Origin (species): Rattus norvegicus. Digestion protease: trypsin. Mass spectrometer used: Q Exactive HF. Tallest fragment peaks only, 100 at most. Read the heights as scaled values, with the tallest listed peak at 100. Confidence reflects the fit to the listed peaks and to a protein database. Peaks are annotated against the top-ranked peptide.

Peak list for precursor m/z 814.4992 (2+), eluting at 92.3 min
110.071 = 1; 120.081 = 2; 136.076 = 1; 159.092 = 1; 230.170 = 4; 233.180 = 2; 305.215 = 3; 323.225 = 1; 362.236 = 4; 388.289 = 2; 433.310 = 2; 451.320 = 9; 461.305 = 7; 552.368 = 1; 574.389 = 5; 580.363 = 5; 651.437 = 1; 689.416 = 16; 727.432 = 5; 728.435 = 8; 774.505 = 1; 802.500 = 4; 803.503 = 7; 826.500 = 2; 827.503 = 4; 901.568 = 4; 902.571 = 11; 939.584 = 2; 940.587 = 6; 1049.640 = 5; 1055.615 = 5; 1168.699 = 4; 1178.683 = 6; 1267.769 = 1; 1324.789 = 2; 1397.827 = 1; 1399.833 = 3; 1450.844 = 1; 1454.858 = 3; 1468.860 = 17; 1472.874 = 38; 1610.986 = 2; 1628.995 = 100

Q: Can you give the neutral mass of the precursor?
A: That works out to 1626.984 Da: (m/z − 1.00728) × 2.

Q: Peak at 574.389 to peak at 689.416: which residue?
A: The match is aspartate (D): gap 115.027, residue mass 115.027.

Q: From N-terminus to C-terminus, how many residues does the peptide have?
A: It has 9 residues.

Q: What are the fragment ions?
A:
689.42: b4+
451.32: y1+
461.31: b2+
727.43: y3+
580.36: y2+
574.39: b3+
802.50: b5+
901.57: b6+
362.24: b1+
305.22: intact tag
433.31: a2+
120.08: immonium F
939.58: y5+
826.50: y4+
774.51: a5+

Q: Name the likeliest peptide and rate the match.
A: [+304.2071]-GVIDLVFEK[+304.2071]
Confidence: 0.99
Other contenders: nothing close